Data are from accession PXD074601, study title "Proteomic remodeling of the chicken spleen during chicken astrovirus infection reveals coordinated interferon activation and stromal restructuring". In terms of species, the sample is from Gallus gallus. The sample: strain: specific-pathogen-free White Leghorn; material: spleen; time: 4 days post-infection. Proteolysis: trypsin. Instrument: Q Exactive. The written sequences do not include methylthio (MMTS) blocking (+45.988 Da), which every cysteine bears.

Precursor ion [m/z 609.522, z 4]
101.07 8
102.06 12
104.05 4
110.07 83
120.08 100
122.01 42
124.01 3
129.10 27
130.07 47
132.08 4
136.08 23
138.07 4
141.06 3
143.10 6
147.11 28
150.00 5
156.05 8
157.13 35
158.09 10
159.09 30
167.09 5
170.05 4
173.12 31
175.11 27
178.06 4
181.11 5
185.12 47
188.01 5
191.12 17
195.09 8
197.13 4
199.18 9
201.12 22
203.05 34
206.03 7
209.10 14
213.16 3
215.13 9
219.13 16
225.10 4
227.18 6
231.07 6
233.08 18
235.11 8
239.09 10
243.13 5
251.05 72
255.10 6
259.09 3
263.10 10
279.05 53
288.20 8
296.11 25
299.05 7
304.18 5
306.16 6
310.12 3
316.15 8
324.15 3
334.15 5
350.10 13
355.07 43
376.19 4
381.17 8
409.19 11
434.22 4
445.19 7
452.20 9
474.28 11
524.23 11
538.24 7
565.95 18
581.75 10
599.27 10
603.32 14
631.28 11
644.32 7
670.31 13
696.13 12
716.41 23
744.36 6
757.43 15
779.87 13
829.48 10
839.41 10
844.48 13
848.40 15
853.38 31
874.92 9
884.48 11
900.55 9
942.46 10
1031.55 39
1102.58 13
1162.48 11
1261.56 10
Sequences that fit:
1. CEAFGWHAIIVDGHSVEELCK, 99%
Formula: C106H159N27O31S4 | Theoretical neutral mass: 2434.0578 Da | Cleavages seen: 12 of 20 | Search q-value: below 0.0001 | Source protein: Transketolase (TKT, F1P1A5) | Location: 206-226 | Residues the ladder does not order: C1-E2, A3-W6, G13-H14, S15-E17
Identified fragments:
120.08 immonium F
110.07 immonium H
251.05 a2
279.05 b2
122.01 a1
853.38 y7
159.09 immonium W
147.11 y1
296.11 y2
565.95 y15+++
848.40 y15++
779.87 y14++
102.06 immonium E
524.23 y9++
409.19 y3
631.28 y11++
1162.48 y10
1261.56 y11
839.41 y15-H2O++
581.75 y10++
452.20 internal GWHA
316.15 internal SVE
381.17 internal GWH
538.24 y4
445.19 internal SVEE
744.36 y13++
Likely also present: LASDLLEWIR (2+), giving y2 288.20, y3 474.28, y4 603.32, y5 716.41, y8 1031.55